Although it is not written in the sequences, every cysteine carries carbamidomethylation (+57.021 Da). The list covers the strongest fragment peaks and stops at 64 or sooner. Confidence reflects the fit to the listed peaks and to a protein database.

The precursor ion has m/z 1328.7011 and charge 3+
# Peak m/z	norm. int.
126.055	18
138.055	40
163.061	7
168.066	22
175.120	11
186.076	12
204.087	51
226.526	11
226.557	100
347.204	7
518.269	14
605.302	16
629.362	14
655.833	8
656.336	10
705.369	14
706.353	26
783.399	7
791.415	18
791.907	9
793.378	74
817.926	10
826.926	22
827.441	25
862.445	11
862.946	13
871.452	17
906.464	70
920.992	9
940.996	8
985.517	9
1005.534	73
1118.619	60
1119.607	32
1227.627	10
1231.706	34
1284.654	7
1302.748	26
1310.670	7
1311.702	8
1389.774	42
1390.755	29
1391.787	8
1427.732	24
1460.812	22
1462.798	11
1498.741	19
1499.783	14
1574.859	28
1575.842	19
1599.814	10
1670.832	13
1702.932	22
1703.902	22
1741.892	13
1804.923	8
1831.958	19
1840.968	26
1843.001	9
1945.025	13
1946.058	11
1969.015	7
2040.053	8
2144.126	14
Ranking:
* LTTPRPTETTETVATAAVGAALEQNASAIIVLSTSGNTAR	confident, 99%
Molecular formula: C168H287N49O62
Monoisotopic mass: 3983.0811 Da
Precursor error: +0.1 ppm
Bond coverage: 24 of 39
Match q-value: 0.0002
Precursor neutral mass: 3983.081 Da
Fragment assignments:
- y1, 175.12
- y3, 347.20
- y5, 518.27
- y6, 605.30
- y7, 706.35
- y8, 793.38
- y9, 906.46
- y10, 1005.53
- y11, 1118.62
- y12, 1231.71
- y13, 1302.75
- y14, 1389.77
- y15, 1460.81
- y16, 1574.86
- y17, 1702.93
- y18, 1831.96
- y19, 1945.03
- y22, 2144.13
- b11, 1227.63
- b13, 1427.73
- b15, 1599.81
- b16, 1670.83
- b17, 1741.89
- b17++, 871.45
- b18, 1840.97
- b18++, 920.99
- b20, 1969.02
- b21, 2040.05
- b12-H2O, 1310.67
- b12-H2O++, 655.83
- b12-NH3++, 656.34
- b13-H2O++, 705.37
- b15-H2O++, 791.42
- b15-NH3++, 791.91
- b16-H2O++, 826.93
- b17-H2O++, 862.45
- b17-NH3++, 862.95
- b19-NH3++, 941.00

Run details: The sample was taken from Fomitopsis pinicola. Cleavage enzyme: trypsin. MS instrument: Orbitrap Exploris 480.